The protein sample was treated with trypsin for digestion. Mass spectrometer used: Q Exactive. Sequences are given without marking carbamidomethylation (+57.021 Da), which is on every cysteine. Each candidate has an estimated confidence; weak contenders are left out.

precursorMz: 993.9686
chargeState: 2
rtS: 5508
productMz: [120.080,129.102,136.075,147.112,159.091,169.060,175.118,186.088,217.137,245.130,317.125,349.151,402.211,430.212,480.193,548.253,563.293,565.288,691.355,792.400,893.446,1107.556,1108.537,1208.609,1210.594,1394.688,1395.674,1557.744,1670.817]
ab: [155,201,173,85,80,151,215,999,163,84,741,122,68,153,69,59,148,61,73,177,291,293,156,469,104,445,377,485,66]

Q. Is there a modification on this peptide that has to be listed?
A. No modification to report.

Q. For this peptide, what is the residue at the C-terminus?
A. Arginine (R)

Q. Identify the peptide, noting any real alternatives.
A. GQMIYWTDVTTQGSMIR
P(correct): 0.99

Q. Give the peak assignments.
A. imm. Y (136.075); imm. W (159.091); b2-NH3 (169.060); y1 (175.118); b2 (186.088); int. MI-CO (217.137); int. MI (245.130); b3 (317.125); y3-NH3 (402.211); b4 (430.212); y5 (563.293); y6 (691.355); y7 (792.400); y8 (893.446); y10 (1107.556); y11 (1208.609); y12 (1394.688); y13 (1557.744); y14 (1670.817)

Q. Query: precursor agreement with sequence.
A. The error is -5.7 ppm relative to the theoretical m/z of 993.9742.